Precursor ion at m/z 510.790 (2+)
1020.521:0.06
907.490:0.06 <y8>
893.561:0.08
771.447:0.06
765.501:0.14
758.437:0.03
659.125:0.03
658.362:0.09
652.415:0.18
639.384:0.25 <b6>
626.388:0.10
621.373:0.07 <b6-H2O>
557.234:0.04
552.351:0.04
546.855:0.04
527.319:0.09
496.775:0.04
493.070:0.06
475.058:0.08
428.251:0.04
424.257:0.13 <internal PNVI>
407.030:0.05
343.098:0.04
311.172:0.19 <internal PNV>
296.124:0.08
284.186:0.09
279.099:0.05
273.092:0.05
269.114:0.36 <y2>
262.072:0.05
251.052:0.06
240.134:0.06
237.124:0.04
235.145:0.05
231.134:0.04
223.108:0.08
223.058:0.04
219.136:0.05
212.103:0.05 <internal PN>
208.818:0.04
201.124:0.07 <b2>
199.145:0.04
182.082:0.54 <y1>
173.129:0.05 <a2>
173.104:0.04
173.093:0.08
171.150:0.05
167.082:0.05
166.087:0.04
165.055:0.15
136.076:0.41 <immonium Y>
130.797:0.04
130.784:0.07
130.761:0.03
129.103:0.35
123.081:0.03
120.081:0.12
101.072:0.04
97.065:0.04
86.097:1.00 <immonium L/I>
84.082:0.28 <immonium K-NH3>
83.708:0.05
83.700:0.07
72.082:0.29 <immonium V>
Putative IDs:
1. ISKPNVISY (confidence 99%)
Calculated mass: 1019.5651 Da
Bond coverage: 5 of 8
Protein match: Zinc finger protein 566 (ZNF566, Q969W8)
Position in protein: 49-57
Organism: Homo sapiens
Neutral mass: 1019.565 Da
Order taken from the database: K3-V6

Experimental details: Species sampled: Homo sapiens. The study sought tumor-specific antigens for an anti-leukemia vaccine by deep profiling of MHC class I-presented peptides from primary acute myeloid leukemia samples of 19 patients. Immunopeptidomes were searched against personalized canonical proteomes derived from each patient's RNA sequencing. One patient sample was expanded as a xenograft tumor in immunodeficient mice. Digestion enzyme: none used. The peptides were measured on Q Exactive HF.